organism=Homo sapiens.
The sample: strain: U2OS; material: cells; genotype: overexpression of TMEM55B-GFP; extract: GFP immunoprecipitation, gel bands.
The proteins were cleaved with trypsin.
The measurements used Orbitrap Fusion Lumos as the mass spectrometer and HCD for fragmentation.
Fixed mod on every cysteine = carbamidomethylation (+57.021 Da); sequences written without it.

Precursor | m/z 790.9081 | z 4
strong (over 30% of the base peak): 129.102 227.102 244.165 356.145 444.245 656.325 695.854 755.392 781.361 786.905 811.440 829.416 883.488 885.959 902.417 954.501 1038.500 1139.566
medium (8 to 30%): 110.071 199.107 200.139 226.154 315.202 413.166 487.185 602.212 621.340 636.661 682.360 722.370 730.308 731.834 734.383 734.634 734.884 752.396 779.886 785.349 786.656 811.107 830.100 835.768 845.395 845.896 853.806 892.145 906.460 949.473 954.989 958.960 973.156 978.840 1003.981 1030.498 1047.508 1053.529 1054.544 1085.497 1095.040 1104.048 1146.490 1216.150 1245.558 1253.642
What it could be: {"PEEMDKPLISLHLVDSDSSLAKVPDEAPK": "high, 99%"}
Molecular formula: C138H226N34O48S
Calculated monoisotopic mass: 3159.6009 Da
Error: +0.7 ppm
Intensity explained: 81%
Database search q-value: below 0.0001
Source protein: Metalloreductase STEAP3 (STEAP3, Q658P3)
Position in protein: 2-30
Protein's organism: Homo sapiens
Neutral mass: 3159.603 Da
Annotation:
mz,ion
244.165,y2
315.202,y3
444.245,y4
656.325,y6
755.392,y7
883.488,y8
621.340,y12 2+
722.370,y14 2+
779.886,y15 2+
829.416,y16 2+
885.959,y17 2+
636.661,y18 3+
1054.544,y20 2+
1216.150,y23 2+
811.107,y23 3+
853.806,y24 3+
892.145,y25 3+
978.840,y27 3+
734.383,y27 4+
227.102,b2
356.145,b3
487.185,b4
602.212,b5
730.308,b6
1053.529,b9
1253.642,b11
695.854,b12 2+
752.396,b13 2+
1003.981,b18 2+
1047.508,b19 2+
1104.048,b20 2+
1139.566,b21 2+
835.768,b23 3+
906.460,b25 3+
949.473,b26 3+
973.156,b27 3+
129.102,y1-H2O
226.154,y2-H2O
1038.500,b19-H2O 2+
1095.040,b20-H2O 2+
199.107,a2
786.656,precursor-NH3 4+
200.139,AK internal
413.166,PDEA internal
110.071,imm. H
734.634,y27 4+ M+1
734.884,y27 4+ M+2
786.905,precursor-NH3 4+ M+1
811.440,y23 3+ M+1